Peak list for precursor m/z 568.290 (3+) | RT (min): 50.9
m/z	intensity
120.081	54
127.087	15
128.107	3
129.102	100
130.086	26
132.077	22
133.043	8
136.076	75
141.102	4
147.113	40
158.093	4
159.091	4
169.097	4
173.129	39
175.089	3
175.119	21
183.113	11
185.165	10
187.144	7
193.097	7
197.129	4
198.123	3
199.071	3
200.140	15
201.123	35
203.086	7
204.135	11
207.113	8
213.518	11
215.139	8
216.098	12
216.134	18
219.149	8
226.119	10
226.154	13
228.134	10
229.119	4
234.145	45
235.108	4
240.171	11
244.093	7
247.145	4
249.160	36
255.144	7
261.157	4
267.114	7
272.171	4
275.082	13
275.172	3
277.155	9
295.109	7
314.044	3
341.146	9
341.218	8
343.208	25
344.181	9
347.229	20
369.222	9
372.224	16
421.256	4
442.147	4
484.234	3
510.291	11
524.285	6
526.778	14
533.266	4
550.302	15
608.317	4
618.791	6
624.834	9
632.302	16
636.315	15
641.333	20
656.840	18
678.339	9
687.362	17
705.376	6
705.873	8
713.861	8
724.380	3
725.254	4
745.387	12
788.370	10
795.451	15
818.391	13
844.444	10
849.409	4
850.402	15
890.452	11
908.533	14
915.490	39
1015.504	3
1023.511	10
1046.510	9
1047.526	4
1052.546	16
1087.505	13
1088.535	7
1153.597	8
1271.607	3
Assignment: IYAMATHGLLSSDAPR
Confidence: high, 99%
Mods: none | Chemical formula: C74H119N21O23S | Calculated monoisotopic mass: 1701.8508 Da | Bonds covered: 10 of 15 | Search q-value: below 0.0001 | Species: Dreissena polymorpha | Neutral mass: 1701.848 Da
Fragment annotation:
175.119 y1
272.171 y2
343.208 y3
632.302 y6
745.387 y7
915.490 y9
1052.546 y10
526.778 y10^2
1153.597 y11
678.339 y13^2
713.861 y14^2
277.155 b2
788.370 b7
158.093 y1-17
255.144 y2-17
249.160 a2
421.256 int(HGLL)
136.076 imm. Y

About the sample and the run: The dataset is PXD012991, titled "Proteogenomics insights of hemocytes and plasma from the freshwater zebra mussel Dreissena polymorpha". Taxon: Dreissena polymorpha. Digested with trypsin. Tandem mass spectra were obtained on Q Exactive.